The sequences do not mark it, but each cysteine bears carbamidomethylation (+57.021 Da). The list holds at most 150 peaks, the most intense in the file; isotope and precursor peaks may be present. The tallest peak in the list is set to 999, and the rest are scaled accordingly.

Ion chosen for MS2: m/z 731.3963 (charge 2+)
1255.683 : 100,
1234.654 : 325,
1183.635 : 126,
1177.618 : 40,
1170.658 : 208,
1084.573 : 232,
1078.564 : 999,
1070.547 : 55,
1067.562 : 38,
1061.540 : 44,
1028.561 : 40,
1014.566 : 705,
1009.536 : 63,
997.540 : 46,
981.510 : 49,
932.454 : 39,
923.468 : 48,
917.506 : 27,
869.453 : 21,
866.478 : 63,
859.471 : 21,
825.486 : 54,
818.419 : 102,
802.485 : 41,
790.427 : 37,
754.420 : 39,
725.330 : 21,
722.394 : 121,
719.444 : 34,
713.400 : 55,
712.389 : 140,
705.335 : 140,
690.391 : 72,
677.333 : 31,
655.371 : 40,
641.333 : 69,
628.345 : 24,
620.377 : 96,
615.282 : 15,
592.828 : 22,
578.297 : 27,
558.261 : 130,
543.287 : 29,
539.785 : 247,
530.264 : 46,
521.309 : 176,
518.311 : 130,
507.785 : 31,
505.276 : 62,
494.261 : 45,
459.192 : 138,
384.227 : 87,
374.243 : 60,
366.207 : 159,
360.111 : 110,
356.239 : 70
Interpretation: QVGVPDM[Oxidation]VVFLNK, near certain, 99%
Mods: oxidation on M7
Elemental formula: C66H108N16O19S
Share of listed intensity explained: 65%
Bonds covered: 9 of 12
Order taken from the database: Q1-V2, L11-K13
Interpreted peaks: 374.243 = y3; 384.227 = b4; 459.192 = VPDM[Oxidation] internal; 507.785 = y9-CH4SO 2+; 521.309 = y4; 539.785 = y9 2+; 558.261 = PDM[Oxidation]VV internal; 578.297 = b6-H2O; 620.377 = y5; 719.444 = y6; 722.394 = precursor-H2O 2+; 725.330 = b7-H2O; 802.485 = y7-CH4SO; 866.478 = y7; 917.506 = y8-CH4SO; 923.468 = b9-H2O; 981.510 = y8; 1014.566 = y9-CH4SO; 1061.540 = y9-NH3; 1070.547 = b10-H2O; 1078.564 = y9; 1170.658 = y11-CH4SO; 1177.618 = y10; 1183.635 = b11-H2O; 1234.654 = y11

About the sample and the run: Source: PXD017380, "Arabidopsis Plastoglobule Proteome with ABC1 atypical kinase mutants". Origin (species): Arabidopsis thaliana. Sample conditions: strain: Col-0; time: 2.5 weeks growth; medium: soil, 16 hour photoperiod. Digestion of the proteins employed trypsin. What were the spectra measured on? Q Exactive.